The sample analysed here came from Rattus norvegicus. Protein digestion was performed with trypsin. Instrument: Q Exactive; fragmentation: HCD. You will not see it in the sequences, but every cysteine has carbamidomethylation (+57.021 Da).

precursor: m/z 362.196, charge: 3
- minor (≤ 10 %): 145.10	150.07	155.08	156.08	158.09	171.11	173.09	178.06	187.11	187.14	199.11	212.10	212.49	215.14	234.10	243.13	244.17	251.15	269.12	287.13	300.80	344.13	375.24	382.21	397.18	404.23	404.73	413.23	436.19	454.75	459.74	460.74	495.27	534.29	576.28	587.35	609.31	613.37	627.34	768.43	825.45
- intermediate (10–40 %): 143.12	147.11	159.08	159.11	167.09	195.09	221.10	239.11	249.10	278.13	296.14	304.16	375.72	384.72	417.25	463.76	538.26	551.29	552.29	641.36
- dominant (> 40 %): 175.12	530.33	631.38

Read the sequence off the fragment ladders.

Given a precursor m/z of 362.196 and a charge of 3+, the neutral mass equals 1083.566 Da.

y series | from C-terminus | start H2O + H+ (19.018):
y1 175.12: +156.10 = R
y2 304.16: +129.04 = E
y3 417.25: +113.09 = L/I
y4 530.33: +113.08 = L/I
y5 631.38: +101.05 = T
y6 768.43: +137.05 = H
y7 825.45: +57.02 = G
Last y ion to whole peptide (MH+): 259.12 = maybe K + M; order not shown

Together the steps give (259.12 Da)GHTLLER, with each open stretch written as its mass. L stands for leucine or isoleucine, which have the same mass.

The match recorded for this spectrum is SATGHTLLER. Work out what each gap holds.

259.12: SAT, 259.117 by calculation
The whole peptide comes to 1083.567 Da, against 1083.566 measured.

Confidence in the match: 99%
Identified fragments:
int. AT-CO 145.10
int. AT-H2O 155.08
y1-NH3+ 158.09
b2+ 159.08
int. GH-CO 167.09
int. AT 173.09
y1+ 175.12
int. TL-CO 187.14
int. GH 195.09
int. TL 215.14
int. HT-H2O 221.10
int. HT 239.11
int. LE 243.13
b6-H2O++ 269.12
b6++ 278.13
y2-NH3+ 287.13
int. TGH 296.14
y2+ 304.16
y6-H2O++ 375.72
b8-H2O++ 382.21
y6++ 384.72
int. TGHT 397.18
y7-H2O++ 404.23
y7++ 413.23
y3+ 417.25
b5-H2O+ 436.19
y8-H2O++ 454.75
y8++ 463.76
y4+ 530.33
y5-H2O+ 613.37
y5+ 631.38
y6+ 768.43
y7+ 825.45